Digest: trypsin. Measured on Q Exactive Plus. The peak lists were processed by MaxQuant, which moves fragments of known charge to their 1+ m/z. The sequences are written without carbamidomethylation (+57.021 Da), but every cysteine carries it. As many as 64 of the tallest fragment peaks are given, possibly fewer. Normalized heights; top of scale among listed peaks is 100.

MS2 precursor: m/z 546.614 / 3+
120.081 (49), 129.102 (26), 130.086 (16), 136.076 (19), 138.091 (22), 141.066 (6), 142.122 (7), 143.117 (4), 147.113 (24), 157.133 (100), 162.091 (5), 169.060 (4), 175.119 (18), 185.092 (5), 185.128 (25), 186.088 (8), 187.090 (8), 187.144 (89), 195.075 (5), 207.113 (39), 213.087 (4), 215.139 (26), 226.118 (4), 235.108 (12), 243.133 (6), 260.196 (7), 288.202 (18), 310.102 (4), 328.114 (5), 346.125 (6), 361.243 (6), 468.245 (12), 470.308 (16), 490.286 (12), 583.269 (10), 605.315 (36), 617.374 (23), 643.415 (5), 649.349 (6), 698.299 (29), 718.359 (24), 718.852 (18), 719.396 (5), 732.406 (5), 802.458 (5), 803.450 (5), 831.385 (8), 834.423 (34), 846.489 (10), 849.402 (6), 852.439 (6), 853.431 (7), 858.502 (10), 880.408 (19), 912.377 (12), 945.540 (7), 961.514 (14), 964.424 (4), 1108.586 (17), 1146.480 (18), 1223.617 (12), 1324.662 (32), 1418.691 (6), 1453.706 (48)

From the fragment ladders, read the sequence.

Precursor neutral mass is 1636.820 Da (m/z 546.614, charge state 3+).

Beginning at water plus a proton (19.018), read the y ions from the C-terminus:
y1 147.113: +128.095 = K
y2 260.196: +113.083 = L/I
y3 361.243: +101.047 = T
y4 490.286: +129.043 = E
y5 605.315: +115.029 = maybe D
y7 846.489: +241.174 = a gap, perhaps K + L/I
y8 961.514: +115.025 = D
y9 1108.586: +147.072 = F
y10 1223.617: +115.031 = D
y11 1324.662: +101.045 = T
y12 1453.706: +129.044 = E
The whole peptide (MH+) lies 184.12 above the last y ion, matching a gap, perhaps A + L/I

That gives {184.12}ETDFD{241.174}{115.029}ETLK; these steps do not settle the rest. L = Leu or Ile.

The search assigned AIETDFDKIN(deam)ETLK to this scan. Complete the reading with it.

AI accounts for the 184.12 gap (calc. 184.121).
KI accounts for the 241.174 gap (calc. 241.179).
N(deam) accounts for the 115.029 gap (calc. 115.027).
Its calculated mass is 1636.820 Da, and the precursor gives 1636.820.

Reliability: near certain, 99%
What each peak is: 120.081: imm. F | 129.102: y1-H2O | 130.086: y1-NH3 | 147.113: y1 | 157.133: a2 | 185.128: b2 | 187.144: internal TL-CO | 215.139: internal TL | 243.133: internal IE | 260.196: y2 | 328.114: internal ETD-H2O | 346.125: internal ETD | 361.243: y3 | 490.286: y4 | 605.315: y5 | 718.359: y12-H2O(2+) | 846.489: y7 | 961.514: y8 | 1108.586: y9 | 1223.617: y10 | 1324.662: y11 | 1453.706: y12